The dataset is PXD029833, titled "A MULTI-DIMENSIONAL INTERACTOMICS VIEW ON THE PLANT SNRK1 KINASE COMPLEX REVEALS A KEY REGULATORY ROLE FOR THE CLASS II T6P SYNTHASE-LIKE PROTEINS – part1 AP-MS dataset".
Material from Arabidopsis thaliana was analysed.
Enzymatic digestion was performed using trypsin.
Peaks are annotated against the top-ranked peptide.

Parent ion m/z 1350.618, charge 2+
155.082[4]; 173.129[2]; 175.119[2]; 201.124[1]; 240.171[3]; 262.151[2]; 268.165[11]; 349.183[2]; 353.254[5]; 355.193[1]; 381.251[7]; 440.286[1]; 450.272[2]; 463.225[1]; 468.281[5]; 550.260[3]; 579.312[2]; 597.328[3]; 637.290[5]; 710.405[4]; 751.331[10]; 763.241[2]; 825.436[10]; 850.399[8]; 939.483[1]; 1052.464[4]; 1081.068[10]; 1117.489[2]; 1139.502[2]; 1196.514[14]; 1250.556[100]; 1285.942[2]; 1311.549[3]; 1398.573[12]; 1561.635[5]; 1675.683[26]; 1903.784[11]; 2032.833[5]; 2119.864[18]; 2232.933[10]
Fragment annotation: [(175.119, "y1 +R"), (262.151, "y2 +S"), (349.183, "y3 +S"), (463.225, "y4 +N"), (550.260, "y5 +S"), (637.290, "y6 +S"), (751.331, "y7 +N"), (850.399, "y8 +V"), (1052.464, "y10 +SD"), (1139.502, "y11 +S"), (1196.514, "y12 +G"), (1311.549, "y13 +D"), (1398.573, "y14 +S"), (1561.635, "y15 +Y"), (1675.683, "y17 +GG"), (1903.784, "y19 +LD"), (2032.833, "y20 +E"), (2119.864, "y21 +S"), (2232.933, "y22 +I"), (1250.556, "y25++ +PGI"), (201.124, "b2 +TV"), (355.193, "b4 +PG"), (468.281, "b5 +I"), (450.272, "b5-H2O"), (173.129, "a2"), (440.286, "a5"), (155.082, "int. PG"), (268.165, "int. PGI"), (381.251, "int. PGII"), (597.328, "int. PGIISE")]
Candidate peptides:
#1 TVPGIISELDGGYSDGSSDVNSSNSSR | 99%
Mods: none
Calculated mass: 2699.2158 Da
Cleavages seen: 21 of 26
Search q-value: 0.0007
Measured neutral mass: 2699.221 Da
Cleavage: one end was not made by the enzyme